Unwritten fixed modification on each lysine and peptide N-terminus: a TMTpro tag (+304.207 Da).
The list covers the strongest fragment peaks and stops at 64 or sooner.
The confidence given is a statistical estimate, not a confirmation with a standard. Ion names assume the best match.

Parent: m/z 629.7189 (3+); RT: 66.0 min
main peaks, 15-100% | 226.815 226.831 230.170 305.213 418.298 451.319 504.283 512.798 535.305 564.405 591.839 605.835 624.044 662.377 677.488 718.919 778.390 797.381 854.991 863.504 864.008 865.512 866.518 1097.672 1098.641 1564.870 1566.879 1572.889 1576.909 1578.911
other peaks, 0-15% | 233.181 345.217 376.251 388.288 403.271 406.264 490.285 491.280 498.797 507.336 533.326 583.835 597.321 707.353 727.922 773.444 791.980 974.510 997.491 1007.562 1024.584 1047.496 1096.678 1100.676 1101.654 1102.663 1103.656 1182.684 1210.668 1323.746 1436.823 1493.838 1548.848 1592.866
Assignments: 305.213: cleaved tag, 345.217: b3++, 418.298: b1, 451.319: y1, 504.283: b6-NH3++, 512.798: b6++, 533.326: b2, 564.405: y2, 597.321: b7-NH3++, 605.835: b7++, 624.044: parent-NH3+++, 662.377: b8++, 677.488: y3, 718.919: b9++, 773.444: b4-NH3, 1007.562: b6-NH3, 1024.584: b6, 1097.672: y6, 1210.668: b7, 1323.746: b8, 1436.823: b9
Best match: IDRTPHWLIK
Reliability: 0.99
Close rivals: none close
Elemental formula: C76[13C]14H145N19[15N]4O20; Theoretical neutral mass: 1886.1387 Da; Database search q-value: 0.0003; Measured neutral mass: 1886.135 Da; Stretches of unproven order: P5-H6

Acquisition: Peptides were produced with trypsin as the protease. Mass spectrometer used: Orbitrap Fusion Lumos.